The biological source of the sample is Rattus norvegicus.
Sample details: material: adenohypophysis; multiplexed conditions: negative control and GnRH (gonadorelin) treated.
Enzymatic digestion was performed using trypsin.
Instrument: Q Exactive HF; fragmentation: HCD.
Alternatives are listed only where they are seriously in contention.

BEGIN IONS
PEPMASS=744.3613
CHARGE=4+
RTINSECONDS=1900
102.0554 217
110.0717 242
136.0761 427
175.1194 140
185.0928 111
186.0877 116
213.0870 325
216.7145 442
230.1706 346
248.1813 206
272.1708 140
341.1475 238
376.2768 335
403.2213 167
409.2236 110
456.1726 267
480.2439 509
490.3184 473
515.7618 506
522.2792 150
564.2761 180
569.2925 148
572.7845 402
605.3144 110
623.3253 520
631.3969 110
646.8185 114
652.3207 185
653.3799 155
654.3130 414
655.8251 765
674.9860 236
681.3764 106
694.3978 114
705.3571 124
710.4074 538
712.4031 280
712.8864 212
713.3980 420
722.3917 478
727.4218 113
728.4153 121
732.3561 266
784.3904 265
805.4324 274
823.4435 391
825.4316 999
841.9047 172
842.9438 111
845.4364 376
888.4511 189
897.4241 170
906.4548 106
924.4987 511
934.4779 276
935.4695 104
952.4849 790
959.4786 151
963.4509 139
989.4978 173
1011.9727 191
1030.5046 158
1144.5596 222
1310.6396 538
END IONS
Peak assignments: 175.1194 -> y1 +R, 652.3207 -> y4 +YQW, 888.4511 -> y6 +HV, 989.4978 -> y7 +T, 1310.6396 -> y10 +PSH, 655.8251 -> y10^2+, 705.3571 -> y11^2+ +V, 784.3904 -> y13^2+ +SA, 841.9047 -> y14^2+ +D, 963.4509 -> y16^2+ +DQ, 1011.9727 -> y17^2+ +P, 674.9860 -> y17^3+, 522.2792 -> b2 +[+229.1629]-EY, 623.3253 -> b3 +T, 722.3917 -> b4 +V, 823.4435 -> b5 +T, 952.4849 -> b6 +E, 646.8185 -> y10-H2O^2+, 732.3561 -> y12-NH3^2+, 897.4241 -> y15-NH3^2+, 605.3144 -> b3-H2O, 805.4324 -> b5-H2O, 934.4779 -> b6-H2O, 694.3978 -> a4, 185.0928 -> int PS, 213.0870 -> int PD, 341.1475 -> int PDQ, 456.1726 -> int PDQD, 102.0554 -> imm E, 110.0717 -> imm H, 136.0761 -> imm Y, 230.1706 -> intact tag
Interpretation: [+229.1629]-EYTVTEPDQDSAVPSHTHVYQWR - confident
Modifications: a TMT 6/10/11-plex tag on the N-terminus
Precursor error: +2.2 ppm
Explained intensity: 50%
Bond coverage: 14 of 22
Observed mass: 2973.416 Da
Likely also present: [+229.1629]-HSDYINANYVDGYNK[+229.1629] (3+), giving 376.2768 -> y1, 490.3184 -> y2, 569.2925 -> b3, 653.3799 -> y3, 710.4074 -> y4, 825.4316 -> y5, 845.4364 -> b5, 924.4987 -> y6, 959.4786 -> b6, 1144.5596 -> b8